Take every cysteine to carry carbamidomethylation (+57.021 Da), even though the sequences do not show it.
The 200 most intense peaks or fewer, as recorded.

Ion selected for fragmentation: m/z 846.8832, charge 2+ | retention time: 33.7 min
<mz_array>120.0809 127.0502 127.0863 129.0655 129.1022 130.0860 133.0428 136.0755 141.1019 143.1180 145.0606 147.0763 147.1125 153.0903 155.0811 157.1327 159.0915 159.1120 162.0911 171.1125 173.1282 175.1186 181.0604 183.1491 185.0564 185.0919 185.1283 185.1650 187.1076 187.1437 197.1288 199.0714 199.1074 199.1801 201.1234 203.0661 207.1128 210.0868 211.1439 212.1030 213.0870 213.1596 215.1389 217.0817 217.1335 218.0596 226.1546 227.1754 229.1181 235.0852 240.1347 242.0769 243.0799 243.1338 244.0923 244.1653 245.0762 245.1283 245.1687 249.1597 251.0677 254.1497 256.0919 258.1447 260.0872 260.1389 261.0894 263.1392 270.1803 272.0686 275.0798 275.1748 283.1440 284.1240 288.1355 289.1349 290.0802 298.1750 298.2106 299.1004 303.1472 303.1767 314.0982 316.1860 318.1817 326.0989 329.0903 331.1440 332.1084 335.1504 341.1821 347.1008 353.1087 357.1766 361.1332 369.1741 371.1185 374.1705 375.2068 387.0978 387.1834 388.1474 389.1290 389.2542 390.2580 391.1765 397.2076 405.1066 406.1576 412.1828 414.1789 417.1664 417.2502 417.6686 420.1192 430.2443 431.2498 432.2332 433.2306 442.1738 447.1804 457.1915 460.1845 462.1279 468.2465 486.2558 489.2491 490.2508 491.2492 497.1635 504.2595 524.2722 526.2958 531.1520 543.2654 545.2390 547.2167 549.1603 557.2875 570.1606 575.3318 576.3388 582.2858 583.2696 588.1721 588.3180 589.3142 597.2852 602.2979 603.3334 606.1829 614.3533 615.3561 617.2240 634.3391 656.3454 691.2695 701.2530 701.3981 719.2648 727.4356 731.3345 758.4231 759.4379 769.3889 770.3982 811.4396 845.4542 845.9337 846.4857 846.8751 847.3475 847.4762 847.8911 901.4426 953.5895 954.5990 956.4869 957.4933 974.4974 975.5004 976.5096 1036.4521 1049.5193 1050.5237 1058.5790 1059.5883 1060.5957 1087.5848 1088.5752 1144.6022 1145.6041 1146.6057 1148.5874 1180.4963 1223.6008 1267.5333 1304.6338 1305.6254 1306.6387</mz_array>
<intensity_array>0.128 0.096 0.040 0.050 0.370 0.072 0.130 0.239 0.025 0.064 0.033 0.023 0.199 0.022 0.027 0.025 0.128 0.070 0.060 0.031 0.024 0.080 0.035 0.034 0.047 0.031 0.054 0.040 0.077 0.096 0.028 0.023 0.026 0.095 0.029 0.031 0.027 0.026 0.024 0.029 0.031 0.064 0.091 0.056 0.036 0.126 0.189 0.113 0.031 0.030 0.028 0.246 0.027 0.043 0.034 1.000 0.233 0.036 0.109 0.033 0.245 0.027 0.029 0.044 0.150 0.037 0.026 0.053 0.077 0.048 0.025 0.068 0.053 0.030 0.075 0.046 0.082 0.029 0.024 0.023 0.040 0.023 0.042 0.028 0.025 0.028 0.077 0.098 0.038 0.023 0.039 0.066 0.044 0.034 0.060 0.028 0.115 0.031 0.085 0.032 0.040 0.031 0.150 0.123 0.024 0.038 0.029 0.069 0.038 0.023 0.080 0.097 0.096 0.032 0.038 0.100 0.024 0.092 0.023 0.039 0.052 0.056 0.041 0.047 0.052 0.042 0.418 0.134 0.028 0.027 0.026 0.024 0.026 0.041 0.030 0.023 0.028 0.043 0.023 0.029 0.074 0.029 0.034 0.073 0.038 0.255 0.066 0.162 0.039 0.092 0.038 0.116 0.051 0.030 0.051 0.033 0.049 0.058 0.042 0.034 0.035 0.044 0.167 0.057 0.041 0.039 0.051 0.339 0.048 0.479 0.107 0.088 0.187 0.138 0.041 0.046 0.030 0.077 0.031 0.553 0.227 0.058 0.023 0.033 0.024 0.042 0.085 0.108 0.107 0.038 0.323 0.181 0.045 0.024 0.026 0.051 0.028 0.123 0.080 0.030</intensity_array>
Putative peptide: GSDECGIESGIVGGMPK - very high, 99%
Theoretical neutral mass: 1691.7495 Da
Explained intensity: 50%
Backbone bonds with an ion: 13 of 16
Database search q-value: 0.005
Residues the ladder does not order: G1-S2, E8-S9
Interpreted peaks: 127.0502 = b2-H2O, 129.1022 = y1-H2O, 130.0860 = y1-NH3, 133.0428 = imm. C(cam), 143.1180 = internal GI-CO, 145.0606 = b2, 147.1125 = y1, 171.1125 = internal GI, 185.0564 = internal SD-H2O, 185.1650 = internal IV-CO, 199.0714 = internal ES-H2O, 203.0661 = internal SD, 213.1596 = internal IV, 215.1389 = internal IE-CO, 217.0817 = internal ES, 218.0596 = internal CG, 226.1546 = y2-H2O, 240.1347 = internal SGI-H2O, 242.0769 = b3-H2O, 243.0799 = b3-H2O M+1, 243.1338 = internal IE, 244.1653 = y2, 245.0762 = internal DE, 245.1687 = y2 M+1, 258.1447 = internal SGI, 260.0872 = b3, 261.0894 = b3 M+1, 270.1803 = internal GIV, 272.0686 = internal EC-H2O, 290.0802 = internal EC, 314.0982 = internal SDE-H2O, 329.0903 = internal ECG-H2O, 331.1440 = internal CGI, 332.1084 = internal SDE, 347.1008 = internal ECG, 361.1332 = a4, 371.1185 = b4-H2O, 375.2068 = y3, 387.0978 = internal DEC-H2O, 389.1290 = b4, 405.1066 = internal DEC, 460.1845 = internal ECGI, 462.1279 = internal DECG, 489.2491 = y5, 490.2508 = y5 M+1, 491.2492 = y5 M+2, 531.1520 = b5-H2O, 549.1603 = b5, 588.1721 = b6-H2O, 588.3180 = y6, 606.1829 = b6, 691.2695 = a7, 701.2530 = b7-H2O, 701.3981 = y7, 719.2648 = b7, 758.4231 = y8, 956.4869 = y10-H2O, 957.4933 = y10-H2O M+1, 974.4974 = y10, 975.5004 = y10 M+1, 976.5096 = y10 M+2, 1087.5848 = y11, 1144.6022 = y12, 1145.6041 = y12 M+1, 1146.6057 = y12 M+2, 1304.6338 = y13

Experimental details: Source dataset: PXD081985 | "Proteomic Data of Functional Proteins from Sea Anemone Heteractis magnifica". Proteins of the sea anemone Heteractis magnifica tentacle and column were profiled by integrating transcriptome and shotgun proteomics to catalogue venom and functional protein families. This deposit holds tissue proteome runs; the tissues were compared descriptively. Experimental condition: organism: Heteractis magnifica; material: tentacle tissue. Cleaved with trypsin. MS/MS on Q Exactive, fragmentation by HCD.